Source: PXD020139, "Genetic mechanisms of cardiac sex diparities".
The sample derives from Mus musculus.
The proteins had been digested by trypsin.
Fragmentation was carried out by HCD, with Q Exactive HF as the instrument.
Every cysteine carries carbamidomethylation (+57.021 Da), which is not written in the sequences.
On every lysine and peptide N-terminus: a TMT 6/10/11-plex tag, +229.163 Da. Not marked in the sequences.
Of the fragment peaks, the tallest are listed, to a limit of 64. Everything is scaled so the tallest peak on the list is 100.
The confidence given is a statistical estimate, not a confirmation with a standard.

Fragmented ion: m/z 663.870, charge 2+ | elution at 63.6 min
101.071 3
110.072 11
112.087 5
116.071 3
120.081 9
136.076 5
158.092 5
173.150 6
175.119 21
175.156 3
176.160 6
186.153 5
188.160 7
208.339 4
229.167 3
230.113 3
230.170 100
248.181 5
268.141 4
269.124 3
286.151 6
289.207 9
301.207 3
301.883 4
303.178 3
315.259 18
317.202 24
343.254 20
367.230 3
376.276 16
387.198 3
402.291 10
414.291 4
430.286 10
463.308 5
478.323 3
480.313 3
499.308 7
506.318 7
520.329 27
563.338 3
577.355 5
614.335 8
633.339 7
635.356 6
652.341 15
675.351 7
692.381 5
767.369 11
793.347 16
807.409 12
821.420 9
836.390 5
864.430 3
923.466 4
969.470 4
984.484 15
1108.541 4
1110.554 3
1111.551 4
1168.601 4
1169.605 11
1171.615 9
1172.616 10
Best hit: IYGEN(+0.98)GSK - 99%
PTMs: deamidation on N5
Matched intensity: 44%
Cleavages seen: 7 of 7
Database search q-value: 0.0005
Organism: Mus musculus
Precursor neutral mass: 1325.725 Da
Assigned peaks: y1 376.276 | y2 463.308 | y3 520.329 | y4 635.356 | y6 821.420 | y7 984.484 | b1 343.254 | b2 506.318 | b3 563.338 | b4 692.381 | b5 807.409 | b6 864.430 | a1 315.259 | a2 478.323 | immonium Y 136.076 | whole tag 230.170